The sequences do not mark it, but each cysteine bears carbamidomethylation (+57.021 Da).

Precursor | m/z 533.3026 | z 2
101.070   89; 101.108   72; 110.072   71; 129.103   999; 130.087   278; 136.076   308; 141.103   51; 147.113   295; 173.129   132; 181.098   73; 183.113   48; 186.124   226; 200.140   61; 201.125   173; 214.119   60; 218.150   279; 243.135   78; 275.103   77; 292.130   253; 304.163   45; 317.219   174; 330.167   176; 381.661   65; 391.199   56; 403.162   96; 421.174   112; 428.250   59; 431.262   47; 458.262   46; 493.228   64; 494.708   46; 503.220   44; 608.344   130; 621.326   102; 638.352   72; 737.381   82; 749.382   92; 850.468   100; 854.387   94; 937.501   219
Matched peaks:
147.113  y1
218.150  y2
317.219  y3
608.344  y5
737.381  y6
850.468  y7
937.501  y8
458.262  b4
621.326  b5
749.382  b6
129.103  y1-H2O
130.087  y1-NH3
200.140  y2-H2O
201.125  y2-NH3
428.250  y4-NH3
101.108  a1
243.135  int. LE
292.130  int. YQ
330.167  int. SLE
391.199  int. YQV
403.162  int. EYQ-H2O
421.174  int. EYQ
493.228  int. SLEY
101.070  imm(Q)
136.076  imm(Y)
Ranked matches:
* KSLEYQVAK, secure, 99%
PTMs: none | Chemical formula: C48H80N12O15 | Theoretical neutral mass: 1064.5866 Da | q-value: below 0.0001 | Source protein: ABC3 transporter permease protein domain-containing protein (HMPREF9195_02081, A0AA87NNP9) | Observed mass: 1064.591 Da | Order taken from the database: none

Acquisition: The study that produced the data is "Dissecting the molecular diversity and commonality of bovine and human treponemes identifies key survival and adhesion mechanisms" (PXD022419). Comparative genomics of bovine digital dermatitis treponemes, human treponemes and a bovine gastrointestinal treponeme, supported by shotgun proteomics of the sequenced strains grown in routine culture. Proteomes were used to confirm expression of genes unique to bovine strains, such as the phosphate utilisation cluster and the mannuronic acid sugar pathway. Proteins were cut into peptides with trypsin. The instrument was Q Exactive.